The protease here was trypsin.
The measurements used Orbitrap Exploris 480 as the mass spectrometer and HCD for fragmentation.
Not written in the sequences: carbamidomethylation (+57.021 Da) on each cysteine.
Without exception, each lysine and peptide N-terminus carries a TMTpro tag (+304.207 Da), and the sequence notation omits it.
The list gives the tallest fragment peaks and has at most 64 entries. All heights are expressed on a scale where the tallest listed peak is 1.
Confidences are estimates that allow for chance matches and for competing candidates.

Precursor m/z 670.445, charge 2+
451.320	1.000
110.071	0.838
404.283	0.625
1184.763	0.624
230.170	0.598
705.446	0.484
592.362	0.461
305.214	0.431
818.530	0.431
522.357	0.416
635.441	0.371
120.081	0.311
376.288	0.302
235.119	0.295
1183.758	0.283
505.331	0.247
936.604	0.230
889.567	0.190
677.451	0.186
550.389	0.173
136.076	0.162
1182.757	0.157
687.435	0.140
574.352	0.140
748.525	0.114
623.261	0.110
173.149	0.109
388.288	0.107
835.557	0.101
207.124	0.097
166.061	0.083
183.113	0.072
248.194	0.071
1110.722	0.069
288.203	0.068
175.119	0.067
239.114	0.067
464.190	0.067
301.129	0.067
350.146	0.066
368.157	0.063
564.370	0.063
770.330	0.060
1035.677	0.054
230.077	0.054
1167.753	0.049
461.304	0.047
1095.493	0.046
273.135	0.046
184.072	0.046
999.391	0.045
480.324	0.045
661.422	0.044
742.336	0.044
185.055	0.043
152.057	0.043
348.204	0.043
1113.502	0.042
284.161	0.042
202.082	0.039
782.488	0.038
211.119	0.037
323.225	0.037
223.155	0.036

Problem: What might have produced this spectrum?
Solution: VTSILAK (confidence 99%)

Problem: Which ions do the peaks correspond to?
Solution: y1 (451.320), y2 (522.357), y3 (635.441), y4 (748.525), y5 (835.557), y6 (936.604), b1 (404.283), b2 (505.331), b3 (592.362), b4 (705.446), b5 (818.530), b6 (889.567), b3-18 (574.352), b4-18 (687.435), a1 (376.288), a3 (564.370), a4 (677.451), intact tag (305.214)

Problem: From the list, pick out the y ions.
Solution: y1, y2, y3, y4, y5 and y6.

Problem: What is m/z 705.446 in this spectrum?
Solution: The peak at m/z 705.446 is assigned to b4, which represents the first 4 residues (VTSI), charge 1+.

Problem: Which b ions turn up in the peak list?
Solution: b1, b2, b3, b4, b5 and b6.